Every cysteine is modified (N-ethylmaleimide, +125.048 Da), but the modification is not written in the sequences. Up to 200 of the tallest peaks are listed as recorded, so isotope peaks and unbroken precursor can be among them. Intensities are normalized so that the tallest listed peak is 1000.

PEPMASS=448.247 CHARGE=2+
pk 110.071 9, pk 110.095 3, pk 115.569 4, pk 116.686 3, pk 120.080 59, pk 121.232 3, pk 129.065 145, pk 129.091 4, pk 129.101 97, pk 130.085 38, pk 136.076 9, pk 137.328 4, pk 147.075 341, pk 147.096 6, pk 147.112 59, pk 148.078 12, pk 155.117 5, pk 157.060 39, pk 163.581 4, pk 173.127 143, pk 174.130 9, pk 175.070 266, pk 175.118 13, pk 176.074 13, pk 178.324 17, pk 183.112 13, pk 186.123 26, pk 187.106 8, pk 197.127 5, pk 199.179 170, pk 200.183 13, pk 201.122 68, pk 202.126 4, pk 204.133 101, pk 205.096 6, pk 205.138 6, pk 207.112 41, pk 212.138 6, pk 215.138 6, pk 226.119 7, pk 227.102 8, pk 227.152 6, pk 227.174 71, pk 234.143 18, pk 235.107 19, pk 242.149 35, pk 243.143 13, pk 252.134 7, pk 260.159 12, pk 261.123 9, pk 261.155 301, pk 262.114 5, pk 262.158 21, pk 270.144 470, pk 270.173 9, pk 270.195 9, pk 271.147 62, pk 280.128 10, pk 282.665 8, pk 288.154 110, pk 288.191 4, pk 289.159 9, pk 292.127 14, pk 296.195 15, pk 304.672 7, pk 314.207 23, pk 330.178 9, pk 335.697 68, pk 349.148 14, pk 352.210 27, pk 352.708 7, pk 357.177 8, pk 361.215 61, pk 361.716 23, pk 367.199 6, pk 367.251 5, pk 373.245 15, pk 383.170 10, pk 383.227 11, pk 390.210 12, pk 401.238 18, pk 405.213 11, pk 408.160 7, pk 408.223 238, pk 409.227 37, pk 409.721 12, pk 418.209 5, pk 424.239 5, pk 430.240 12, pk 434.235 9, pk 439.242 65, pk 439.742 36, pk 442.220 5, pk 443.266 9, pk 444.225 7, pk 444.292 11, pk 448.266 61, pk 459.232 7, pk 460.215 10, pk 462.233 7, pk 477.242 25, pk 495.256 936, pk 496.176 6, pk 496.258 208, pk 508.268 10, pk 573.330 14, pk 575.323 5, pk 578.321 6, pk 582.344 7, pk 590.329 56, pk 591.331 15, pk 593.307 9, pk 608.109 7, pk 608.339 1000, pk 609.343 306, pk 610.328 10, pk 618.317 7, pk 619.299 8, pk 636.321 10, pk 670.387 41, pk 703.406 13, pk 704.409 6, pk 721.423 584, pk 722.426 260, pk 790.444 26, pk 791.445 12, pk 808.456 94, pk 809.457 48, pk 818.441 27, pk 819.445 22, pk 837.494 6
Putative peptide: SSLLSFGGK (almost certain)
Modified residues: none | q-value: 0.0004
Peak labels:
120.08 → imm(F)
129.10 → y1-H2O
130.09 → y1-NH3
147.08 → a2
147.11 → y1
148.08 → a2 isotope
157.06 → b2-H2O
173.13 → internal SL-CO
174.13 → internal SL-CO isotope
175.07 → b2
176.07 → b2 isotope
183.11 → internal SL-H2O
186.12 → y2-H2O
187.11 → y2-NH3
199.18 → internal LL-CO
200.18 → internal LL-CO isotope
201.12 → internal SL
202.13 → internal SL isotope
204.13 → y2
205.10 → internal FG
205.14 → y2 isotope
207.11 → internal SF-CO
227.17 → internal LL
235.11 → internal SF
243.14 → y3-H2O
260.16 → a3
261.16 → y3
262.16 → y3 isotope
270.14 → b3-H2O
271.15 → b3-H2O isotope
288.15 → b3
289.16 → b3 isotope
292.13 → internal SFG
296.20 → internal SLL-H2O
304.67 → y6 2+
314.21 → internal SLL
349.15 → internal SFGG
352.21 → y7-H2O 2+
352.71 → y7-H2O 2+ isotope
361.22 → y7 2+
361.72 → y7 2+ isotope
373.25 → a4
383.23 → b4-H2O
390.21 → y4-H2O
401.24 → b4
405.21 → internal LSFG
408.22 → y4
409.23 → y4 isotope
439.24 → precursor-H2O 2+
439.74 → precursor-H2O 2+ isotope
477.24 → y5-H2O
495.26 → y5
496.26 → y5 isotope
590.33 → y6-H2O
591.33 → y6-H2O isotope
608.34 → y6
609.34 → y6 isotope
703.41 → y7-H2O
704.41 → y7-H2O isotope
721.42 → y7
722.43 → y7 isotope
790.44 → y8-H2O
791.45 → y8-H2O isotope
808.46 → y8
809.46 → y8 isotope

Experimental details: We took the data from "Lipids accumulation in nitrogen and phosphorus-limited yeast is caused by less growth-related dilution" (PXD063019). Organisms in this study: Yarrowia lipolytica and Rhodotorula toruloides. Sample conditions: strain: IFO0880; material: cells; method: label-free data-dependent acquisition, Orbitrap Fusion Lumos. Protease for the digest: trypsin. The fragmentation method was HCD.